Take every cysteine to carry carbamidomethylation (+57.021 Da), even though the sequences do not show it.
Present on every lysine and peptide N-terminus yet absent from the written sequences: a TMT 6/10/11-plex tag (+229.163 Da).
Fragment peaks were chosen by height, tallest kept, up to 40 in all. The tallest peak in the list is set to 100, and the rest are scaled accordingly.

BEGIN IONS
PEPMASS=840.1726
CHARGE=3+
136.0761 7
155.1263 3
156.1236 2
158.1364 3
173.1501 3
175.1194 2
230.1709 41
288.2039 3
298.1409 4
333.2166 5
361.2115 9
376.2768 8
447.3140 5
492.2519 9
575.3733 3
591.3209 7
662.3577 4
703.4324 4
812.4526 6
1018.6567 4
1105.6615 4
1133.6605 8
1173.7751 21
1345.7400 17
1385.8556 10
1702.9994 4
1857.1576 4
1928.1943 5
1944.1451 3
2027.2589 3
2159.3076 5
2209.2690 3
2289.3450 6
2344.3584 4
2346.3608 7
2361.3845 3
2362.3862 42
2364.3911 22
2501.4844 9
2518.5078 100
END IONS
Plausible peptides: {"MMVANKPDKIQQAK": "99%"}
Calculated monoisotopic mass: 2517.4946 Da
Precursor mass error: +0.5 ppm
Bonds covered: 11 of 13
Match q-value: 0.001
From protein: Sorting nexin-2 (SNX2, O60749)
Protein positions: 434-447
Measured neutral mass: 2517.496 Da
Order not shown by the fragments: N5-K6, P7-D8
Explained peaks:
m/z 230.1709: whole tag
m/z 333.2166: a1
m/z 361.2115: b1
m/z 376.2768: y1
m/z 447.3140: y2
m/z 492.2519: b2
m/z 575.3733: y3
m/z 591.3209: b3
m/z 662.3577: b4
m/z 703.4324: y4
m/z 1105.6615: a6
m/z 1133.6605: b6
m/z 1173.7751: y6
m/z 1345.7400: b8
m/z 1385.8556: y8
m/z 1702.9994: b9
m/z 1857.1576: y10
m/z 1928.1943: y11
m/z 1944.1451: b11
m/z 2027.2589: y12
m/z 2518.5078: precursor

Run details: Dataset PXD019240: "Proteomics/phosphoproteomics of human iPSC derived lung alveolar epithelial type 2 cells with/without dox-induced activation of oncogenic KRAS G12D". Species sampled: Homo sapiens. Peptides were generated by digestion with trypsin. Source instrument: Q Exactive HF-X. Fragments with a clear isotope pattern were recalculated as singly charged ions.